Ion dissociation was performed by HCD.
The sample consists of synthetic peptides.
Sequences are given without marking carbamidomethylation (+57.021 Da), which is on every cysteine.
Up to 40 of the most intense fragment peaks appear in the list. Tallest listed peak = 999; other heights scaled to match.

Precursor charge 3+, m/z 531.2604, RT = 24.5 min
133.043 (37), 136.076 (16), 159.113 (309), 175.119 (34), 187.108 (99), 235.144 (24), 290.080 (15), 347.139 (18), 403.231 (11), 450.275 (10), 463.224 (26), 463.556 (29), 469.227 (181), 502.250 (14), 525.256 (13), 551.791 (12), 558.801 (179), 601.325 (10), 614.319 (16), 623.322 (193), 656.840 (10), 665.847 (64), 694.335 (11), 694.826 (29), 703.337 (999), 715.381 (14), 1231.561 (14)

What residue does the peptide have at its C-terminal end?
Residue: arginine (R).

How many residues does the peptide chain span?
A total of 13 residues.

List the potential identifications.
SVCEGCQRVILDR [confident]

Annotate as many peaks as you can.
y1 175.12; y3 403.23; y7^2 450.28; y9^2 558.80; y10^2 623.32; y11^2 703.34; y11^3 469.23; y12^3 502.25; b2 187.11; b3 347.14; y10-H2O^2 614.32; y11-H2O^2 694.34; y11-NH3^2 694.83; a2 159.11; prec-H2O^3 525.26; internal CE 290.08; imm(C(cam)) 133.04